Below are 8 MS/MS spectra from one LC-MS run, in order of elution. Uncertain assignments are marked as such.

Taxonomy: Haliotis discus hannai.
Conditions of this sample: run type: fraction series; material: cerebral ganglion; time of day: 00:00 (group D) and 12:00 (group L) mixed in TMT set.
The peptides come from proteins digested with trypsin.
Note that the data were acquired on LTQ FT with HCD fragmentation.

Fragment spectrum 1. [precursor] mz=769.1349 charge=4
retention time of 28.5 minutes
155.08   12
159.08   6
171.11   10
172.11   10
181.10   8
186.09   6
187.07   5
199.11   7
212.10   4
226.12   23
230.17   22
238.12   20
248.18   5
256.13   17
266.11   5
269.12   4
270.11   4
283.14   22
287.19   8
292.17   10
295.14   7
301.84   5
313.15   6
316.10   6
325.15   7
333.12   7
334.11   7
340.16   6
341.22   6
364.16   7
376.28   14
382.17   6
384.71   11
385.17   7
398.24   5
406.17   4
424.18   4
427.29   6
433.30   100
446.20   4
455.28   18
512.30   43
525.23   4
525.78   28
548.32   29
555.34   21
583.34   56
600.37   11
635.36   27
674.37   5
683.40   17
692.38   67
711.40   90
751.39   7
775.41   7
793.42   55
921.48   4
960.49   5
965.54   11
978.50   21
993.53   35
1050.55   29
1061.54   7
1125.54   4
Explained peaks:
y1 376.28
y2 433.30
y3 548.32
y4 635.36
y5 692.38
y6 793.42
y7 921.48
y8 978.50
y9 1125.54
b1 287.19
b3 455.28
b4 512.30
b5 583.34
b6 711.40
b9 993.53
b10 1050.55
y5-H2O 674.37
y6-H2O 775.41
y8-H2O 960.49
y9-CH4SO 1061.54
b7-NH3 751.39
a3 427.29
a5 555.34
a6 683.40
a9 965.54
internal-GP 155.08
internal-TG 159.08
internal-GL 171.11
internal-PT-H2O 181.10
internal-QG 186.09
internal-GE 187.07
internal-PT 199.11
internal-PQ 226.12
internal-GPT-H2O 238.12
internal-GPT 256.13
internal-QGP 283.14
internal-GPTG 313.15
internal-GEM(+15.99)-H2O 316.10
internal-M(+15.99)GQ 333.12
internal-GEM(+15.99) 334.11
internal-GPQG 340.16
internal-PTGE 385.17
whole tag 230.17
Best match: (+229.16)-GPAGAQGPQGPTGLSGPTGEM(+15.99)GQTGSDGK(+229.16) at M+2
Est. probability: 0.85
Competing matches: (+229.16)-GPAGAQGPQGPTGLSGP(+15.99)TGEMGQTGSDGK(+229.16) at M+2 0.05; (+229.16)-GPAGAQGPQGP(+15.99)TGLSGPTGEMGQTGSDGK(+229.16) at M+2 0.05
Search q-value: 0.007 | Protein match: Type I collagen (A0A3G1ZIU1) | Neutral mass: 3072.510 Da (M+2 peak)

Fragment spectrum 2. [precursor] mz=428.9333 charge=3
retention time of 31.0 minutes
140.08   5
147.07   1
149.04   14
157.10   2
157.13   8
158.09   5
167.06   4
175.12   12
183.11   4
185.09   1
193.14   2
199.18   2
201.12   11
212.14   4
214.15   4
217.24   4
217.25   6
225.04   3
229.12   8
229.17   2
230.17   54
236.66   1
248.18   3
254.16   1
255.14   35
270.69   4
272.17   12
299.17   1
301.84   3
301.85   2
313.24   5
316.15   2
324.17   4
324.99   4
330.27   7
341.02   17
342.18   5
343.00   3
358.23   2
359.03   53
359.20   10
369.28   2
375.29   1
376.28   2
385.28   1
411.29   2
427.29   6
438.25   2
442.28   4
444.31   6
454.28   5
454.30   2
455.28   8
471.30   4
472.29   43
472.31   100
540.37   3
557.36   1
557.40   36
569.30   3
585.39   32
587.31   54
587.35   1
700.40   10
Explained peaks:
y1 175.12
y2 272.17
y3 359.20
y4 472.29
y5 587.31
y6 700.40
b2 472.31
b2++ 236.66
b3 585.39
y1-NH3 158.09
y2-H2O 254.16
y2-NH3 255.14
y3-NH3 342.18
y4-H2O 454.28
y5-H2O 569.30
b2-H2O 454.30
b2-NH3 455.28
a1 330.27
a2 444.31
a3 557.40
internal-SP-CO 157.10
internal-LS-H2O 183.11
internal-SP 185.09
internal-LS 201.12
internal-ID 229.12
internal-DLS 316.15
whole tag 230.17
Best match: K(+229.16)NIIDLSPR
Est. probability: 0.90
Competing matches: (+229.16)-KNIIDLSPR 0.05
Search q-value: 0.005 | Protein match: Hemocyanin type 1 (A0A7R6RYX0) | Neutral mass: 1283.778 Da

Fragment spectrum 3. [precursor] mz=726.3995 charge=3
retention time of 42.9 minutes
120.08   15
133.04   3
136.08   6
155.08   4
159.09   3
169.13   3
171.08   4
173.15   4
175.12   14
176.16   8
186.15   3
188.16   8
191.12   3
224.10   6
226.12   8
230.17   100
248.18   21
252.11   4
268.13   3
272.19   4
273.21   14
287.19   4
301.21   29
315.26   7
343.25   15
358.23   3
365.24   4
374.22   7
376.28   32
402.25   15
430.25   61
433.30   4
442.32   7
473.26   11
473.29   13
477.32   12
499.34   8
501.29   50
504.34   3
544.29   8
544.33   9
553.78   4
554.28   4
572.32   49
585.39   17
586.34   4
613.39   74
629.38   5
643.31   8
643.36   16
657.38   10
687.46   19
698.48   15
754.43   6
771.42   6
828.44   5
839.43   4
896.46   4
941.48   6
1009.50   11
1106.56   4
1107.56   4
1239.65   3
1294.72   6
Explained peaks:
y1 376.28
y2 477.32
y4 687.46
b2 226.12
b8 941.48
b11 1239.65
y3-NH3++ 287.19
Imm-F 120.08
whole tag 230.17
Best match: QPLRPFSDAINHNPITK(+229.16)
Est. probability: 0.55
Competing matches: none of these 0.45
Neutral mass: 2176.177 Da

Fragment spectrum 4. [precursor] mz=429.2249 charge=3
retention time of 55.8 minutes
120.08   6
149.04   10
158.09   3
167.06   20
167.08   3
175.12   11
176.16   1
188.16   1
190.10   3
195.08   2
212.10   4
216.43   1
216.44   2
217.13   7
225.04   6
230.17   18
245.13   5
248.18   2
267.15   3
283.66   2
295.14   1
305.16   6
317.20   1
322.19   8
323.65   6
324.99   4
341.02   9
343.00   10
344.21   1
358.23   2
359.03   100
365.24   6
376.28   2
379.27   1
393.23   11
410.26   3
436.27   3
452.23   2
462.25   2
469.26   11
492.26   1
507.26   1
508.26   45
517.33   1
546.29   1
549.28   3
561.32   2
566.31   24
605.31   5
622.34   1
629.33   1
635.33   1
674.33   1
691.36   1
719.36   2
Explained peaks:
y1 175.12
y2 322.19
y3 469.26
y4 566.31
y4++ 283.66
b1 393.23
b2 508.26
b3 605.31
b4 719.36
y1-NH3 158.09
y2-NH3 305.16
y3-NH3 452.23
y4-NH3 549.28
a1 365.24
a4 691.36
Imm-F 120.08
whole tag 230.17
Best match: (+229.16)-YDPNPFFR at M+1
Est. probability: 0.99
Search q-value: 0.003 | Protein match: Hemocyanin type 1 (A0A7R6RYX0) | Neutral mass: 1284.653 Da (M+1 peak)

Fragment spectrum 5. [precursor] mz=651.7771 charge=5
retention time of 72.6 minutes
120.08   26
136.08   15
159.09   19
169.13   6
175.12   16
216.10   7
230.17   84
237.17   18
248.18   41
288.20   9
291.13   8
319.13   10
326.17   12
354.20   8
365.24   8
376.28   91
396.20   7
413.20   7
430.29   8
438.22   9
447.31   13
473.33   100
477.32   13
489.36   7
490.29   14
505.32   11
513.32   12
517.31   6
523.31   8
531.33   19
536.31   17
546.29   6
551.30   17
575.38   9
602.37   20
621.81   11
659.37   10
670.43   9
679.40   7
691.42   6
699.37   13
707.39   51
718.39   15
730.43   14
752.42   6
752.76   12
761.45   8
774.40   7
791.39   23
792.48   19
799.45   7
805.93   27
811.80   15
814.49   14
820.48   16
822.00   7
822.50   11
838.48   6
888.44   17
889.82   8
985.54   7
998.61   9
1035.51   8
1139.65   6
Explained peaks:
y1 376.28
y2 473.33
y2++ 237.17
y7 998.61
y10++ 822.00
b12++ 805.93
b15+++ 752.42
b19+++ 889.82
b2-H2O 505.32
internal-PVSE 413.20
Imm-Y 136.08
Imm-W 159.09
whole tag 230.17
b15+++ M+1 752.76
y10++ M+1 822.50
Best match: (+229.16)-RHGSLVGIPYWDWTK(+229.16)PVSELPK(+229.16) at M+2
Est. probability: 0.50
Competing matches: none of these 0.50
Neutral mass: 3253.849 Da (M+2 peak)

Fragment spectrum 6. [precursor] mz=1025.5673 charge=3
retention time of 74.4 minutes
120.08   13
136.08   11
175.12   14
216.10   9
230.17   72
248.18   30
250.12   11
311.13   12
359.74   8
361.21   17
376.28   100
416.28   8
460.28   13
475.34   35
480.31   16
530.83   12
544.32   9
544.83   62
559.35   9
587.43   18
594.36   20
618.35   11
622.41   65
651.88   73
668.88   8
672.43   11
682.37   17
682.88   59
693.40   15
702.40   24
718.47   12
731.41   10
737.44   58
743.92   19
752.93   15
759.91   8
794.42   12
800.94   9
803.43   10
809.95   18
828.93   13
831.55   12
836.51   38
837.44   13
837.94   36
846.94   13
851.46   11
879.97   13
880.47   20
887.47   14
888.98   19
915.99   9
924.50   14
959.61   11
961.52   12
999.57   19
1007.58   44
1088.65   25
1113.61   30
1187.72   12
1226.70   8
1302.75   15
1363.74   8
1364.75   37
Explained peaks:
y1 376.28
y2 475.34
y3 622.41
y4 737.44
y5 836.51
y6 999.57
y7 1113.61
y8 1226.70
b1 587.43
b2 718.47
b2++ 359.74
b3 831.55
b3++ 416.28
b4 959.61
b4++ 480.31
b5 1088.65
b5++ 544.83
b6 1187.72
b6++ 594.36
b7 1302.75
b7++ 651.88
b8++ 702.40
b9++ 752.93
b10++ 809.95
b12++ 888.98
b13++ 924.50
y10-H2O++ 668.88
b8-H2O++ 693.40
b9-H2O++ 743.92
b10-H2O++ 800.94
b11-H2O++ 851.46
b12-H2O++ 879.97
b12-NH3++ 880.47
b13-NH3++ 915.99
internal-TN 216.10
Imm-F 120.08
Imm-Y 136.08
whole tag 230.17
Best match: (+229.16)-K(+229.16)MIQEVDTTNTGAINYVDFVK(+229.16) at M+1
Est. probability: 0.99
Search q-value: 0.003 | Protein match: Allograft inflammatory factor (Q0MUS3) | Neutral mass: 3073.680 Da (M+1 peak)

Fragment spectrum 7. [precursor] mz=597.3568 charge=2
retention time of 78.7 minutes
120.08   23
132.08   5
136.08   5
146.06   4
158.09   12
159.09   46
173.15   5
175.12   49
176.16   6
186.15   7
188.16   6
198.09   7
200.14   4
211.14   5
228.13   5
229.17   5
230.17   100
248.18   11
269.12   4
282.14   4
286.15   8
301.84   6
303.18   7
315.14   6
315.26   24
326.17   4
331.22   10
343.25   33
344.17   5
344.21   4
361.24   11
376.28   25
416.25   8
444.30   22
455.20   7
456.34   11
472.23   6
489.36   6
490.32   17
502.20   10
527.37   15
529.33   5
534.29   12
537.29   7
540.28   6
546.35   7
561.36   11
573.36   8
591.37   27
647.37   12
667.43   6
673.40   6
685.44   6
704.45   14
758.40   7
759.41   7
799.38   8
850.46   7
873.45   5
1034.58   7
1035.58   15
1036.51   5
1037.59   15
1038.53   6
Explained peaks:
y1 175.12
y2 303.18
y6 850.46
b1 343.25
b2 490.32
b3 591.37
b4 704.45
y1-NH3 158.09
y2-NH3 286.15
y3-NH3 472.23
b3-H2O 573.36
a1 315.26
Imm-F 120.08
Imm-W 159.09
whole tag 230.17
Best match: (+229.16)-IFTIWQR at M+1
Est. probability: 0.99
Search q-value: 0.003 | Protein match: Hemocyanin type 2 (A0A7R6MNQ8) | Neutral mass: 1192.699 Da (M+1 peak)

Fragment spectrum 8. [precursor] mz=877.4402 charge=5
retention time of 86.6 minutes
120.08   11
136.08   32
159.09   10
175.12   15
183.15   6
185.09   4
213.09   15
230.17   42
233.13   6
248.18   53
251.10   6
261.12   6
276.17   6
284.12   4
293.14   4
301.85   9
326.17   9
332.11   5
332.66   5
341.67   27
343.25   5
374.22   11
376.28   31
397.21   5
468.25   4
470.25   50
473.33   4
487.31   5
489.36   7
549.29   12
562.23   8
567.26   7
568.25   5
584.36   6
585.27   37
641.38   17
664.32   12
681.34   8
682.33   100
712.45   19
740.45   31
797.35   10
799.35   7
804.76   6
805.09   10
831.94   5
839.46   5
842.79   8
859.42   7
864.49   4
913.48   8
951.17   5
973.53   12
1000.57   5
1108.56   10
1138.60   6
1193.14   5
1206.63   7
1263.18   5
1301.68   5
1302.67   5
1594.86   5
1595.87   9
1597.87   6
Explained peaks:
y1 175.12
y2 276.17
y4 470.25
y5 585.27
y5++ 293.14
y6 682.33
y6++ 341.67
y7 797.35
b2 374.22
b4 584.36
b5 641.38
b6 740.45
b8 1000.57
b10 1301.68
b13++ 973.53
b17++ 1206.63
b17+++ 804.76
b18++ 1263.18
b26+++ 1108.56
y5-H2O 567.26
y5-NH3 568.25
y6-H2O 664.32
y6-H2O++ 332.66
a6 712.45
internal-SP 185.09
internal-PD 213.09
internal-PY-CO 233.13
internal-PY 261.12
internal-LPD 326.17
internal-SED 332.11
internal-PDLA 397.21
internal-PDLAA 468.25
internal-PYWD 562.23
Imm-Y 136.08
Imm-W 159.09
whole tag 230.17
b17+++ M+1 805.09
b10 M+1 1302.67
Best match: (+229.16)-GSPIGVPYWDWTK(+229.16)PMTHLPDLAASEDYVDPN(+0.98)GHTR at M+1
Est. probability: 0.90
Protein match: Hemocyanin type 1 (A0A7R6RYX0) | Neutral mass: 4382.165 Da (M+1 peak)